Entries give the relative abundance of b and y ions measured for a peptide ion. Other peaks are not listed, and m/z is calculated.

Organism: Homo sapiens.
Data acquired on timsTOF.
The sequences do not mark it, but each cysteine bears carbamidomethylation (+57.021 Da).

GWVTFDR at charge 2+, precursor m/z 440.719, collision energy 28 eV
637.3304 100 <y5>,
437.2143 74 <y3>,
290.1459 73 <y2>,
538.2620 42 <y4>,
244.1080 31 <b2>

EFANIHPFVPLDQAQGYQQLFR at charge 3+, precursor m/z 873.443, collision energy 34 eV
520.2696 100 <y8²⁺>,
1039.5320 85 <y8>,
790.3988 70 <b14²⁺>,
322.1874 63 <y2>,
1110.5691 60 <y9>,
528.2691 54 <b9²⁺>,
782.3994 51 <y13²⁺>,
754.8802 50 <b13²⁺>,
677.3309 49 <y11²⁺>,
1092.5291 43 <b19²⁺>,
576.7955 42 <b10²⁺>,
348.1554 38 <b3>,
462.1983 38 <b4>,
956.4625 37 <b8>,
555.7881 37 <y9²⁺>,
691.3886 37 <y5>,
964.4705 37 <b17²⁺>,
1079.0657 35 <y18²⁺>,
1022.5236 34 <y17²⁺>,
1265.6677 31 <b11>,
854.4281 31 <b15²⁺>,
911.4734 30 <y7>,
854.4519 29 <y6>,
882.9388 29 <b16²⁺>,
435.2714 29 <y3>,
1055.5309 27 <b9>,
619.8174 25 <y10²⁺>,
563.3300 24 <y4>,
1466.7386 20 <y12>,
1508.7533 16 <b13>,
1238.6277 13 <y10>,
953.9941 12 <y16²⁺>,
712.3413 5 <b6>,
1028.4998 5 <b18²⁺>

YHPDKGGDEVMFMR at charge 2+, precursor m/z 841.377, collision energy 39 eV
698.3256 100 <b6>,
1169.5442 95 <y10>,
927.4063 82 <y7>,
870.3741 75 <b8>,
301.1295 72 <b2>,
513.2092 72 <b4>,
641.3042 63 <b5>,
812.3793 58 <y6>,
1041.4492 58 <y9>,
1381.6239 50 <y12>,
683.3367 35 <y5>,
999.4166 30 <b9>,
1284.5712 15 <y11>

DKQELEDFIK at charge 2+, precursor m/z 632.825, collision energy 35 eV
244.1292 100 <b2>,
522.2922 84 <y4>,
407.2653 83 <y3>,
614.3144 78 <b5>,
743.3570 69 <b6>,
501.2303 55 <b4>,
651.3348 55 <y5>,
1021.5201 52 <y8>,
260.1969 51 <y2>,
764.4189 45 <y6>,
1118.5364 43 <b9>,
858.3840 41 <b7>,
893.4615 39 <y7>,
372.1878 38 <b3>,
1005.4524 9 <b8>

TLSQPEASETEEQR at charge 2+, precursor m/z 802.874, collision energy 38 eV
430.2296 100 <b4>,
878.3850 80 <y7>,
727.3621 69 <b7>,
791.3530 63 <y6>,
561.2627 56 <y4>,
1175.5175 54 <y10>,
656.3250 48 <b6>,
949.4221 36 <y8>,
662.3104 12 <y5>

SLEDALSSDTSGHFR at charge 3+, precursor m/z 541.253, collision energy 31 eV
704.3475 100 <y6>,
497.2229 85 <y9²⁺>,
516.2300 79 <b5>,
711.3182 78 <y13²⁺>,
993.4385 74 <y9>,
322.1874 73 <y2>,
553.7649 73 <y10²⁺>,
516.2678 68 <y4>,
906.4064 62 <y8>,
603.2997 49 <y5>,
629.3141 49 <b6>,
1106.5225 45 <y10>,
819.3744 39 <y7>,
459.2463 36 <y3>,
1177.5596 36 <y11>,
445.1929 31 <b4>

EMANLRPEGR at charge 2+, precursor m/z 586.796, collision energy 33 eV
458.2358 100 <y4>,
841.4639 50 <y7>,
446.1704 47 <b4>,
998.4724 46 <b9>,
727.4210 44 <y6>,
232.1404 42 <y2>,
715.3556 38 <b6>,
614.3369 38 <y5>,
912.5010 25 <y8>,
812.4083 24 <b7>,
941.4509 24 <b8>

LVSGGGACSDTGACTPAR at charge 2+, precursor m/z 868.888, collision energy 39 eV
343.2088 100 <y3>,
444.2565 68 <y4>,
300.1918 58 <b3>,
604.2872 54 <y5>,
732.3458 44 <y7>,
948.4203 41 <y9>,
789.3560 41 <b9>,
414.2347 39 <b5>,
904.3829 38 <b10>,
542.2933 35 <b7>,
675.3243 35 <y6>,
1035.4524 32 <y10>,
833.3934 32 <y8>,
1323.5416 23 <y13>,
1562.6573 14 <b17>,
1195.4830 13 <y11>,
1524.6166 11 <y16>,
702.3239 5 <b8>